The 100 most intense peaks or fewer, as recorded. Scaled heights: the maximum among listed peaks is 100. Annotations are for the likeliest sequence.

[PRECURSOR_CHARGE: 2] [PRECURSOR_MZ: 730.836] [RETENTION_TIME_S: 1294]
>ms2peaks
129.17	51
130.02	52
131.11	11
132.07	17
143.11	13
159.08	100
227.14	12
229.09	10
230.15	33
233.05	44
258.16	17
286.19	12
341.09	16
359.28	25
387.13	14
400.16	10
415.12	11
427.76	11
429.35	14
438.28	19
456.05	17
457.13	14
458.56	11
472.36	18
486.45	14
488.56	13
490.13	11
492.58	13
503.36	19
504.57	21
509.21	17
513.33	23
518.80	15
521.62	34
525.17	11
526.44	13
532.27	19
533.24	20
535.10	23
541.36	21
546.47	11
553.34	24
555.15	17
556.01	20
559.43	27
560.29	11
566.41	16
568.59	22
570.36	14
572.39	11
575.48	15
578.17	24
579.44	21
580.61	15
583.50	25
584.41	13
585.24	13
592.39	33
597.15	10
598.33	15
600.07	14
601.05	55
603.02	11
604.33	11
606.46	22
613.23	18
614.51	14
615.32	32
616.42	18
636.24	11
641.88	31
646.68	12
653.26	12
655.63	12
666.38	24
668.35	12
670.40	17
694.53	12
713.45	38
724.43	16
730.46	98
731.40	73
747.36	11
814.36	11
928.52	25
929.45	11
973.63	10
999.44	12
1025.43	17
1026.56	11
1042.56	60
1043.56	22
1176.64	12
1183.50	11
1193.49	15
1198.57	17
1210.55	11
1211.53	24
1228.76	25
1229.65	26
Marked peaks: 233.05 -> y_2 +VD, 533.24 -> y_4 +NW, 973.63 -> y_9, 230.15 -> b_2 +TK, 359.28 -> b_3 +E, 559.43 -> b_5 +EA, 713.45 -> b_7 +GP, 814.36 -> b_8 +T, 928.52 -> b_9 +N, 1042.56 -> b_10 +N, 1228.76 -> b_11 +W, 541.36 -> b_5-H2O, 598.33 -> b_6-H2O, 1210.55 -> b_11-H2O, 1211.53 -> b_11-NH3, 159.08 -> immonium W, 560.29 -> b_5 isotope, 929.45 -> b_9 isotope, 1043.56 -> b_10 isotope
Assignment: TKEEAGPTNNWVD (confidence 99%)
PTMs: none | Backbone bonds with an ion: 9 of 12 | Precursor neutral mass: 1459.657 Da | Order taken from the database: T1-K2, G6-P7, V12-D13

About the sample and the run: Conditions of this sample: organism: Ruminiclostridium cellulolyticum + Desulfovibrio vulgaris + Methanospirillum hungatei + Methanosaeta concilii; strain: H10 + Hildenborough + JF-1 + GP6; material: cells (quad-culture cell pellet); medium: modified VM medium with 10 g/L cellulose. The protein sample was treated with trypsin for digestion. Acquisition details: instrument LTQ Orbitrap Elite, fragmentation HCD. The fragment scans are low resolution (about ±0.5 m/z).